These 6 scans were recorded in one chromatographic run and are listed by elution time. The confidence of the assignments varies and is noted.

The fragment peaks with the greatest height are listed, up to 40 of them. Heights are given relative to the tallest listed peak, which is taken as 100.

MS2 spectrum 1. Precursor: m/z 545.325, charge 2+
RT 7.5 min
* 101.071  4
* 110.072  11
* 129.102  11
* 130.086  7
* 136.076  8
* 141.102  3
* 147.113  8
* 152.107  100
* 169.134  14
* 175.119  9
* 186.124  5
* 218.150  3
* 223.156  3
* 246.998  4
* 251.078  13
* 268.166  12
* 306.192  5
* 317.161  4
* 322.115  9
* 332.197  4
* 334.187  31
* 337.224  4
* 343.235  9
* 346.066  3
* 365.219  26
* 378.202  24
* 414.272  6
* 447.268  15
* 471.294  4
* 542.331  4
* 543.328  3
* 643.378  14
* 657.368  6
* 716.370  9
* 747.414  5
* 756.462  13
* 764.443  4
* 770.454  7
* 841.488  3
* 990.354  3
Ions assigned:
mz,ion
447.268,b4
643.378,y5
756.462,y6
175.119,y1
136.076,imm Y
101.071,imm Q
Assignment: AVYLQLLNR (prob. 35%)
Precursor neutral mass: 1088.635 Da

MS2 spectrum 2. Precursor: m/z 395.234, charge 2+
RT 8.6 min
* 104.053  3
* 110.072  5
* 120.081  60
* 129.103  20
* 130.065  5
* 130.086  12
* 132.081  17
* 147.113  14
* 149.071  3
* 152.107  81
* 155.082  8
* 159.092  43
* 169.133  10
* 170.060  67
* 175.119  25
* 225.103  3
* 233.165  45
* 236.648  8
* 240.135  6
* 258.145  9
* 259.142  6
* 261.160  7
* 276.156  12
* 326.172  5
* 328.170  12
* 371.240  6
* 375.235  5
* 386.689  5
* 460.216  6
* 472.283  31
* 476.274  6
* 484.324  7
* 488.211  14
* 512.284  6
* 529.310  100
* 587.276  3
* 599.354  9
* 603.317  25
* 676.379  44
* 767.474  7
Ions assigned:
mz,ion
529.310,y5
120.081,imm F
233.165,a2
676.379,y6
175.119,y1
155.082,int GP
236.648,y4^2
261.160,b2
512.284,y5-17
259.142,y2-17
375.235,y3
Assignment: IFGPVTR (prob. 95%)
Modifications: none
Share of listed intensity explained: 41%
Taxon: Escherichia coli
Precursor neutral mass: 788.453 Da
Residues whose order the peaks leave open: V5-T6

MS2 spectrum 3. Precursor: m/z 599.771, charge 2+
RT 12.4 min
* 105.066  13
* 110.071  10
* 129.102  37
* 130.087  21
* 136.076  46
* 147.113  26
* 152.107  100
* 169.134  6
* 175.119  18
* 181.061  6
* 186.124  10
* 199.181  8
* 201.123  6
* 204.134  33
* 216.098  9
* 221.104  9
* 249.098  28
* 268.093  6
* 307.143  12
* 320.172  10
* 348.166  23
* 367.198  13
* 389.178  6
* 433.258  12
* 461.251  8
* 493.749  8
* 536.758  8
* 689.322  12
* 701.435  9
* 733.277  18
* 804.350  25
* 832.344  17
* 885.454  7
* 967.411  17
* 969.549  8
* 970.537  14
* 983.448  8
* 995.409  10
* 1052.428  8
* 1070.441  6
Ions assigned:
mz,ion
136.076,imm Y
129.102,y1-18
147.113,y1
130.087,y1-17
307.143,y2
216.098,b2
1052.428,b9
983.448,y8
Assignment: SQGLDDYIC(+57.02)K (prob. 40%)
Precursor neutral mass: 1197.527 Da

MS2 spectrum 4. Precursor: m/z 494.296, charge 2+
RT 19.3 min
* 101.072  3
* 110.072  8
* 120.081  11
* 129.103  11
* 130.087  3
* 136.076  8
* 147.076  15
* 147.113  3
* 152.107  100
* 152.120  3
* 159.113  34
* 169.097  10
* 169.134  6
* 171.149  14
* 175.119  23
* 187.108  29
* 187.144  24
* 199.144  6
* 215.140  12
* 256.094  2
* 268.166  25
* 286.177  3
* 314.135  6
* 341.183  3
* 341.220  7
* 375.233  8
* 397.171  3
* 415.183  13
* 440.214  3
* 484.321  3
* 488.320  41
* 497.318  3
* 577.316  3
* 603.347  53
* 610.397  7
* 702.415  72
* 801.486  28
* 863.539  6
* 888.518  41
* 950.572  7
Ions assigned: no assignments
Assignment: none found
Precursor neutral mass: 986.577 Da

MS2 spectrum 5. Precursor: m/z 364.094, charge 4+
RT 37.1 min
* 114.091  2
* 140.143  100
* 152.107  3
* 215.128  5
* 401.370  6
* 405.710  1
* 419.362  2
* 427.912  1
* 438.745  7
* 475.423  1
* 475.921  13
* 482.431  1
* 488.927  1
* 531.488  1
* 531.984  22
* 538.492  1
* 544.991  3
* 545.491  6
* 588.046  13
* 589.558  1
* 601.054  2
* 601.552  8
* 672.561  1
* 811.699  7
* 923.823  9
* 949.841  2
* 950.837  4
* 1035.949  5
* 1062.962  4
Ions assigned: no assignments
Assignment: not identified
Precursor neutral mass: 1452.347 Da

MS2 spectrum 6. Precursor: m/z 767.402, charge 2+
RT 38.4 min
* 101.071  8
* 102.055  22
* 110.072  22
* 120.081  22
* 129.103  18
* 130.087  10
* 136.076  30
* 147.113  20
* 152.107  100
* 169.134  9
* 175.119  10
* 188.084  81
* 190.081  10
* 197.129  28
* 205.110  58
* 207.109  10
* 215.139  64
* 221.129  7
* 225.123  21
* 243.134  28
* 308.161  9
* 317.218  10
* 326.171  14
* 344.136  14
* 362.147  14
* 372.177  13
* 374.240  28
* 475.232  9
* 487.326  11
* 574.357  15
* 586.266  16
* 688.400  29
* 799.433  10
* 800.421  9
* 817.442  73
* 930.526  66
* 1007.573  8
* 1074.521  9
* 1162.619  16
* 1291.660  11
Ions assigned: no assignments
Assignment: unassigned
Precursor neutral mass: 1532.789 Da

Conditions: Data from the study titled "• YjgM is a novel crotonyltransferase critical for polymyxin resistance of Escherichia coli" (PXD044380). The sample analysed here came from Escherichia coli. Sample conditions: material: whole-cell protein; genotype: wild type; extract: crotonyl-lysine peptide enrichment. The protease used was trypsin. Instrument used: Q Exactive. Fragmentation used: HCD.